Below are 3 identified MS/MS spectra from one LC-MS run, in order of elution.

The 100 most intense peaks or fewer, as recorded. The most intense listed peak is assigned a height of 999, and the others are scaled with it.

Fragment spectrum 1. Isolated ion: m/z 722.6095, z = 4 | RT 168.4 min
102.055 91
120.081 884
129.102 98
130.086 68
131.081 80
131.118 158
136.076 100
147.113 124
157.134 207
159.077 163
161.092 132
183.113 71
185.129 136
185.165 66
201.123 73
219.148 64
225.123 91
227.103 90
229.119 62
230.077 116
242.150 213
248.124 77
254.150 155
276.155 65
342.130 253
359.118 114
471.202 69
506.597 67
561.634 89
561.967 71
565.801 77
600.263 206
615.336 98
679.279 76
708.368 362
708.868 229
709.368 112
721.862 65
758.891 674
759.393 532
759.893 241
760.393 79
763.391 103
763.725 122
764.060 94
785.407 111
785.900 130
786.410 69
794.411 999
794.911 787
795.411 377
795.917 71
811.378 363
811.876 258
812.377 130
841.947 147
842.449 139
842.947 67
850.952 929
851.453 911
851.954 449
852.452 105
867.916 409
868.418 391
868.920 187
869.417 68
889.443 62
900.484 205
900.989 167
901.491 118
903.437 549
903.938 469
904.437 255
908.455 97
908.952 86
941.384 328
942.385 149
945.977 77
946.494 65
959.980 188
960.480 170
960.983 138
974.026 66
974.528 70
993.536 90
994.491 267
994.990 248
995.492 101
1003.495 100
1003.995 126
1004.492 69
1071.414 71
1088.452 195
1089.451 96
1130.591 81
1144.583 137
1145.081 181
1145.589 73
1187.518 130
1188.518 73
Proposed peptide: LQNDEPEDFVIATGEVHSVREFVEK
Certainty: 99%
Formula: C127H195N33O44
Matched intensity: 68%
Protein match: GDP-mannose 4,6 dehydratase (GMDS, O60547)
Protein's organism: Homo sapiens
Order not shown by the fragments: L1-Q2, N3-E5, P6-D8, G14-E15, S18-V23
Labelled peaks: y1 = 147.11, y2 = 276.16, y8 = 993.54, y9 = 1130.59, y9^2+ = 565.80, y10^2+ = 615.34, y12^2+ = 708.37, y13^2+ = 758.89, y14^2+ = 794.41, y15^2+ = 850.95, y16^2+ = 900.48, y17^2+ = 974.03, y20^2+ = 1144.58, y20^3+ = 763.39, b2 = 242.15, b5 = 600.26, b8 = 941.38, b9 = 1088.45, b10 = 1187.52, y1-H2O = 129.10, y1-NH3 = 130.09, y14-H2O^2+ = 785.41, y14-NH3^2+ = 785.90, y15-H2O^2+ = 841.95, b2-NH3 = 225.12, int. TG-CO = 131.08, int. IA-CO = 157.13, int. TG = 159.08, int. IA = 185.13, int. EV-CO = 201.12, int. EP = 227.10, int. EV = 229.12, int. ND = 230.08, int. DEP = 342.13, int. NDE = 359.12, imm. E = 102.06, imm. F = 120.08, y12^2+ isotope = 708.87, y12^2+ 2nd isotope = 709.37, y13^2+ isotope = 759.39, y13^2+ 2nd isotope = 759.89, y13^2+ 3rd isotope = 760.39, y20^3+ isotope = 763.73, y20^3+ 2nd isotope = 764.06, y14^2+ isotope = 794.91, y14^2+ 2nd isotope = 795.41, y14^2+ 3rd isotope = 795.92, y15-H2O^2+ isotope = 842.45, y15-H2O^2+ 2nd isotope = 842.95, y15^2+ isotope = 851.45, y15^2+ 2nd isotope = 851.95, y15^2+ 3rd isotope = 852.45, y16^2+ isotope = 900.99, y16^2+ 2nd isotope = 901.49, b8 isotope = 942.39, y17^2+ isotope = 974.53, b9 isotope = 1089.45, y20^2+ isotope = 1145.08, y20^2+ 2nd isotope = 1145.59, b10 isotope = 1188.52

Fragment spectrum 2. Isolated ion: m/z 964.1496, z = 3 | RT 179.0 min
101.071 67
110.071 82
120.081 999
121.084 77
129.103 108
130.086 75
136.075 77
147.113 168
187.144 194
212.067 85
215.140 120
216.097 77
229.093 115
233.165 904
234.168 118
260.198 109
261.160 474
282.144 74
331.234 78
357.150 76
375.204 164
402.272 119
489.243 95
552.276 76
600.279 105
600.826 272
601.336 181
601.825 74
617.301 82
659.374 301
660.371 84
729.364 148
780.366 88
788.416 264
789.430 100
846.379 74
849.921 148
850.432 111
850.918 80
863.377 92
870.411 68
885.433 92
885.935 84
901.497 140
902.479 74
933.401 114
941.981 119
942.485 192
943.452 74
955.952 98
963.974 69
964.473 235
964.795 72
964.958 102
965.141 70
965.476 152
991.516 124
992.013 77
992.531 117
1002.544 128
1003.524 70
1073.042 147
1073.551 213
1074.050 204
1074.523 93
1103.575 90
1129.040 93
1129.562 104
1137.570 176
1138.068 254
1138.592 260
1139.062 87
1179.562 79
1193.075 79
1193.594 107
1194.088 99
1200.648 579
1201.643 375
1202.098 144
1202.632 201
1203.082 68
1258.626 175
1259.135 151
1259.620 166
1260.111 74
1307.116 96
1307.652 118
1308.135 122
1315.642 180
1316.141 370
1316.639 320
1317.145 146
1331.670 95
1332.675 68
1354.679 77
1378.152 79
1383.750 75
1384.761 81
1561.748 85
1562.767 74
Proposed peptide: FLNNQEYVLAHTEMPTTLEGAEAAIK
Certainty: 99%
Formula: C128H200N32O42S
Matched intensity: 69%
Protein match: Spectrin beta chain, non-erythrocytic 1 (SPTBN1, Q01082)
Protein's organism: Homo sapiens
Order not shown by the fragments: F1-L2, T12-E13, G20-E22
Labelled peaks: y1 = 147.11, y2 = 260.20, y3 = 331.23, y4 = 402.27, y7 = 659.37, y8 = 788.42, y9 = 901.50, y10 = 1002.54, y11 = 1103.58, y12 = 1200.65, y12^2+ = 600.83, y13 = 1331.67, y15 = 1561.75, y16^2+ = 849.92, y17^2+ = 885.43, y18^2+ = 941.98, y19^2+ = 991.52, y20^2+ = 1073.04, y21^2+ = 1137.57, y23^2+ = 1258.63, y24^2+ = 1315.64, b2 = 261.16, b3 = 375.20, b4 = 489.24, b5 = 617.30, b13^2+ = 780.37, b24^2+ = 1316.14, y1-H2O = 129.10, y1-NH3 = 130.09, y21-NH3^2+ = 1129.04, y22-NH3^2+ = 1193.08, b5-NH3 = 600.28, b24-H2O^2+ = 1307.12, a2 = 233.17, int. TL-CO = 187.14, int. TL = 215.14, int. NN = 229.09, int. NNQ = 357.15, imm. Q = 101.07, imm. H = 110.07, imm. F = 120.08, imm. Y = 136.08, imm. F isotope = 121.08, a2 isotope = 234.17, y17^2+ isotope = 885.94, y18^2+ isotope = 942.49, y19^2+ isotope = 992.01, y20^2+ isotope = 1073.55, y20^2+ 2nd isotope = 1074.05, y21^2+ isotope = 1138.07, y12 isotope = 1201.64, y23^2+ isotope = 1259.14, b24^2+ isotope = 1316.64, b24^2+ 2nd isotope = 1317.15, y13 isotope = 1332.68

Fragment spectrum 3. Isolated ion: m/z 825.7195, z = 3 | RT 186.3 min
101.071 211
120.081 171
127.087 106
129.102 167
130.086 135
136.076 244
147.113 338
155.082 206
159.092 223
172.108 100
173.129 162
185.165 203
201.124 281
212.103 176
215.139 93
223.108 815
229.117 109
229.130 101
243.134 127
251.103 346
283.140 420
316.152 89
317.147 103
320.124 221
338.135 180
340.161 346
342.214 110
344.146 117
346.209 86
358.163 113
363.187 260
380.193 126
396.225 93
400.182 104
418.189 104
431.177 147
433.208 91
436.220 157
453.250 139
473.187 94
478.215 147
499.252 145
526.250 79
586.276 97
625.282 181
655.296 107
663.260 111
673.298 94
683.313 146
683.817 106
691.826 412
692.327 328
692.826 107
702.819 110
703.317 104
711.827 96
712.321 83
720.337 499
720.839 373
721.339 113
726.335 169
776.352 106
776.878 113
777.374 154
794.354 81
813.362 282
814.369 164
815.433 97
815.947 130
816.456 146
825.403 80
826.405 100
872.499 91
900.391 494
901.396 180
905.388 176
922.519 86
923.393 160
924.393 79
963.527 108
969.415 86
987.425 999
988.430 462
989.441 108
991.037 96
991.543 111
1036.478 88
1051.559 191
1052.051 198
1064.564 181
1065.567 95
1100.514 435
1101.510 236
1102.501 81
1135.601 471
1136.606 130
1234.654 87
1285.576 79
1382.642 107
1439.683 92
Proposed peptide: SYSLDDLEIGPGQLSSSTFDSEK
Certainty: 99%
Formula: C106H163N25O43
Matched intensity: 73%
Protein match: LIM domain and actin-binding protein 1 (LIMA1, Q9UHB6)
Protein's organism: Homo sapiens
Order not shown by the fragments: S1-Y2, L4-L7, G12-Q13, S21-E22
Labelled peaks: y1 = 147.11, y3 = 363.19, y4 = 478.22, y5 = 625.28, y6 = 726.34, y7 = 813.36, y8 = 900.39, y9 = 987.43, y10 = 1100.51, y12 = 1285.58, y13 = 1382.64, y13^2+ = 691.83, y14^2+ = 720.34, y15^2+ = 776.88, b2 = 251.10, b3 = 338.14, b7 = 794.35, b8 = 923.39, b9 = 1036.48, y1-H2O = 129.10, y1-NH3 = 130.09, y9-H2O = 969.42, y13-NH3^2+ = 683.31, y14-NH3^2+ = 711.83, b3-H2O = 320.12, b4-H2O = 433.21, b6-H2O = 663.26, b7-H2O = 776.35, b8-H2O = 905.39, a2 = 223.11, int. GP-CO = 127.09, int. GP = 155.08, int. SL-CO = 173.13, int. SL = 201.12, int. GPG = 212.10, int. LE-CO = 215.14, int. LD = 229.12, int. LE = 243.13, int. PGQ = 283.14, int. SLD = 316.15, int. GPGQ = 340.16, int. LDD = 344.15, int. DLE = 358.16, int. PGQL = 396.23, int. SLDD = 431.18, int. DDLE = 473.19, imm. Q = 101.07, imm. F = 120.08, imm. Y = 136.08, y13-NH3^2+ isotope = 683.82, y13^2+ isotope = 692.33, y13^2+ 2nd isotope = 692.83, y14^2+ isotope = 720.84, y14^2+ 2nd isotope = 721.34, y15^2+ isotope = 777.37, y7 isotope = 814.37, y8 isotope = 901.40, b8 isotope = 924.39, y9 isotope = 988.43, y9 2nd isotope = 989.44, y10 isotope = 1101.51

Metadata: Taxon: Homo sapiens. Fragmentation was carried out by HCD.